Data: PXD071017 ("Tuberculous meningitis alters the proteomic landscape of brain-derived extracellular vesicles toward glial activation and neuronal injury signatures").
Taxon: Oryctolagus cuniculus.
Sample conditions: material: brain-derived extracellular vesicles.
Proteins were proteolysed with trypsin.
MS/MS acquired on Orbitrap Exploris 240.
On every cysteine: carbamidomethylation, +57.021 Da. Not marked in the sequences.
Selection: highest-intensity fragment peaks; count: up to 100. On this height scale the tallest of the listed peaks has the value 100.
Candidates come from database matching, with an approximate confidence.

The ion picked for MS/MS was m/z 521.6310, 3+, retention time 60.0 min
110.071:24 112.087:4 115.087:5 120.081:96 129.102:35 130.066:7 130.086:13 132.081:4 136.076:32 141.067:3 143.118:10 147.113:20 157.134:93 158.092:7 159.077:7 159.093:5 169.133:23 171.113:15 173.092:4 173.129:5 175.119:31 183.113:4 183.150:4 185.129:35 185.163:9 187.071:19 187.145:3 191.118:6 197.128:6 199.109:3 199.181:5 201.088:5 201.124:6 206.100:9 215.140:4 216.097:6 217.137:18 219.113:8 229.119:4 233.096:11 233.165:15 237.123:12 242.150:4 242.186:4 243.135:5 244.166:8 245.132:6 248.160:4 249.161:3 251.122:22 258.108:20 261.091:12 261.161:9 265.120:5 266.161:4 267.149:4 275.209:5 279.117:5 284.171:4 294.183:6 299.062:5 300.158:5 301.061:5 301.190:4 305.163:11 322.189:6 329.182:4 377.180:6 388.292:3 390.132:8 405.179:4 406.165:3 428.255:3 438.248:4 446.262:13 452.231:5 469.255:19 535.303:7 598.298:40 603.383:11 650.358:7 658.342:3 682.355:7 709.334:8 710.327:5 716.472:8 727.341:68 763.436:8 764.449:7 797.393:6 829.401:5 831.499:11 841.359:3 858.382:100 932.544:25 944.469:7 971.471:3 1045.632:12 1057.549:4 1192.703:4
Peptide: IGEAFLTDLSQLKK
Confidence: secure, 99%
Modifications: none
Formula: C71H119N17O22
Precursor error: -0.2 ppm
Explained intensity: 22%
Bonds covered: 11 of 13
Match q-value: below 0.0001
Source protein: Alpha-1,4 glucan phosphorylase (PYGB, G1SIB9)
Order not shown by the fragments: I1-G2, S10-Q11
Peak labels:
120.08 immonium F
129.10 y1-H2O
130.09 y1-NH3
143.12 a2
147.11 y1
171.11 b2
275.21 y2
300.16 b3
388.29 y3
603.38 y5
716.47 y6
829.40 b8-H2O
831.50 y7
932.54 y8
1045.63 y9
1192.70 y10
Probable co-eluting peptide: ALMEEFFR, 2+, precursor 521.75. Ions: y1 175.12, b2 185.13, y2 322.19, y3 469.26, y4 598.30, y5 727.34, y6 858.38, y7 971.47